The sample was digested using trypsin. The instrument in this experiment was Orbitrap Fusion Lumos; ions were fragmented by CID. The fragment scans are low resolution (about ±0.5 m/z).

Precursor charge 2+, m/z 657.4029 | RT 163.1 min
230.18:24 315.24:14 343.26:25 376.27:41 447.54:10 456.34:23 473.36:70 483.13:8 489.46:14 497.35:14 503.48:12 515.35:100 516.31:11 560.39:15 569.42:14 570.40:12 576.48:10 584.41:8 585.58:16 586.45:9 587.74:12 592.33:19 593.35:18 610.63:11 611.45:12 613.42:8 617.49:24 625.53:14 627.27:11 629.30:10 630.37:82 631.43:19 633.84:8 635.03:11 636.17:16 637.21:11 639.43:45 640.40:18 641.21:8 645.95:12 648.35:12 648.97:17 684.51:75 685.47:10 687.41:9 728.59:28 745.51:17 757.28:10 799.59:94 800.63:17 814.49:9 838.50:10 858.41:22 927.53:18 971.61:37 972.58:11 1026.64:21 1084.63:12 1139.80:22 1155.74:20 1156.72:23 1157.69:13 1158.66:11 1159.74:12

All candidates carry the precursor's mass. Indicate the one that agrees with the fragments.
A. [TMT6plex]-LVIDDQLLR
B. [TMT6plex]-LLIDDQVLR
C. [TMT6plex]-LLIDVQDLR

B - [TMT6plex]-LLIDDQVLR.

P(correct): 0.99
Peak annotations:
315.24	a1
343.26	b1
456.34	b2
515.35	y4
516.31	y4 isotope
569.42	b3
630.37	y5
631.43	y5 isotope
648.35	precursor-18^2+
684.51	b4
685.47	b4 isotope
745.51	y6
799.59	b5
800.63	b5 isotope
858.41	y7
927.53	b6
971.61	y8
972.58	y8 isotope
1026.64	b7
1139.80	b8